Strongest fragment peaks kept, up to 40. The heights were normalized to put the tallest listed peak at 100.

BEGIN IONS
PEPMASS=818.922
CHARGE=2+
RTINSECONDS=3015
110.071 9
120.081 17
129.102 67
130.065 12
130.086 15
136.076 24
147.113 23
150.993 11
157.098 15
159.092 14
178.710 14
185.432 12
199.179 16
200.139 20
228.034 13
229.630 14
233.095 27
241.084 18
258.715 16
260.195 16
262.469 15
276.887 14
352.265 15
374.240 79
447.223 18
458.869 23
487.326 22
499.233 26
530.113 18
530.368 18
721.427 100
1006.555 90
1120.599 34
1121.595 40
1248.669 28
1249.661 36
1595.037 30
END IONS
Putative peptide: GVMTGANGEVSFINIK
Confidence in the match: 99%
Lower-ranked matches: none close
PTMs: none; Chemical formula: C71H117N19O23S; Monoisotopic mass: 1635.8290 Da; Explained intensity: 65%; Source protein: Eukaryotic translation initiation factor 3 subunit D (EIF3D, O15371); Location: 379-394; Order not fixed by the main ion series: G1-V2, M3-T4, G5-A6, G8-V10, S11-F12
Fragment ions:
immonium F: 120.08
a2: 129.10
y1-NH3: 130.09
y1: 147.11
b2: 157.10
MT internal: 233.10
y2: 260.20
y3: 374.24
y4: 487.33
b6-H2O: 499.23
y6: 721.43
y9: 1006.56
y10: 1120.60
y10 iso1: 1121.60
y12: 1248.67
y12 iso1: 1249.66

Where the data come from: organism=Homo sapiens. For these spectra the fragmentation method was HCD.